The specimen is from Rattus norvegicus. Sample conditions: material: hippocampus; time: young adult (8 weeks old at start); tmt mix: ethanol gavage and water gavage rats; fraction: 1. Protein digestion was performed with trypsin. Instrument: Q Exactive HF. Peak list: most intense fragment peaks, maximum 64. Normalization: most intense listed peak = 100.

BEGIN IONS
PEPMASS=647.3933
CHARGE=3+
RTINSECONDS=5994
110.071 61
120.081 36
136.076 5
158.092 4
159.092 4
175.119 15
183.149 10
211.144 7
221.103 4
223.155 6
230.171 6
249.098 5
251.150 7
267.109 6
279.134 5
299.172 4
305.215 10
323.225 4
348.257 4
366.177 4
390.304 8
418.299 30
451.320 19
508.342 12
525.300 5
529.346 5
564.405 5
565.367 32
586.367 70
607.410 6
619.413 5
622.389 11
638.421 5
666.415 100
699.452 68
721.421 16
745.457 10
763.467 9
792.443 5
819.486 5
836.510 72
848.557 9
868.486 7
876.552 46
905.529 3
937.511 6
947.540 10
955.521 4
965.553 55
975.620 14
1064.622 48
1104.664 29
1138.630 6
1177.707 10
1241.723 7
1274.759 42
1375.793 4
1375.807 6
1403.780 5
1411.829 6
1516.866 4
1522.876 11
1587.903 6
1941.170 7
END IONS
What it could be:
1. (+304.21)-IFTPIVEHLGLQIR 99%
PTMs: a TMTpro tag on the N-terminus | Calculated monoisotopic mass: 1939.1580 Da | Precursor mass error: +0.1 ppm | Explained intensity: 84% | Bonds covered: 11 of 13 | Observed mass: 1939.158 Da | Residues whose order the peaks leave open: L11-I13
Peaks accounted for:
Imm-H: 110.071
Imm-F: 120.081
y1-NH3: 158.092
y1: 175.119
int(PI-CO): 183.149
int(PI): 211.144
int(HL-CO): 223.155
int(EH-H2O): 249.098
int(HL): 251.150
int(EH): 267.109
int(GLQ): 299.172
whole tag: 305.215
int(VEH): 366.177
a1: 390.304
b1: 418.299
y4: 529.346
b2: 565.367
y5: 586.367
a3: 638.421
b3: 666.415
y6: 699.452
b4-H2O: 745.457
b4: 763.467
y7-NH3: 819.486
y7: 836.510
a5: 848.557
b5: 876.552
y8-H2O: 947.540
y8: 965.553
b6: 975.620
y9: 1064.622
b7: 1104.664
y10: 1177.707
b8: 1241.723
y11: 1274.759
y12: 1375.807
b10: 1411.829
y13: 1522.876
Likely interfering peptide: (+304.21)-YGPVFSFTMVGK(+304.21), 3+, precursor 647.70. Ions: y1 451.320, y2 508.342, b2 525.300, y3 607.410, b4 721.421, b5 868.486, b6 955.521